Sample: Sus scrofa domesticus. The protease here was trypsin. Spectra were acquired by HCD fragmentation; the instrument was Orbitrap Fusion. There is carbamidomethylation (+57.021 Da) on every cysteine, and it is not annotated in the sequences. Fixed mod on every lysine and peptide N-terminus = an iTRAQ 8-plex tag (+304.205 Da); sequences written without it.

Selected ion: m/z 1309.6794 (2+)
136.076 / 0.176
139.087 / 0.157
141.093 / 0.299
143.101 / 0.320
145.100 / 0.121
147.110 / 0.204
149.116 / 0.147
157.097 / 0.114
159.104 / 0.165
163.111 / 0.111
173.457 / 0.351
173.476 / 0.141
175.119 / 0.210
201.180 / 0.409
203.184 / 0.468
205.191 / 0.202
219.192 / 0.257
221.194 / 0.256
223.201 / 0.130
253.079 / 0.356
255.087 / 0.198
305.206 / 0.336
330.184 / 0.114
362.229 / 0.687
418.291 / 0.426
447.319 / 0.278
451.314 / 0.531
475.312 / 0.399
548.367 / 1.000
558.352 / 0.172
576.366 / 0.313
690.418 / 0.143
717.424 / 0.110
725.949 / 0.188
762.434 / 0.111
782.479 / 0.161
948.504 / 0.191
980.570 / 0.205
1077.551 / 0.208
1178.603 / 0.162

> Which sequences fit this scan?
GITWGEETLMEYLENPK, probability 99%

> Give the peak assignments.
- imm Y, 136.076
- b1+, 362.229
- a2+, 447.319
- y1+, 451.314
- b2+, 475.312
- y2+, 548.367
- b3-H2O+, 558.352
- b3+, 576.366
- b4+, 762.434
- b6+, 948.504
- b7+, 1077.551
- b8+, 1178.603

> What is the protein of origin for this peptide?
Cytochrome c (CYCS, P62895), residues 57 to 73; it is shared, with other genes numbering 9.

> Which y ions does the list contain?
y1 and y2.

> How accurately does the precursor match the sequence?
The theoretical m/z is 1309.6852, which gives an error of -4.5 ppm.

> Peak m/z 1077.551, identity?
m/z 1077.551 corresponds to b7+, i.e. the first 7 residues (GITWGEE), charge 1+.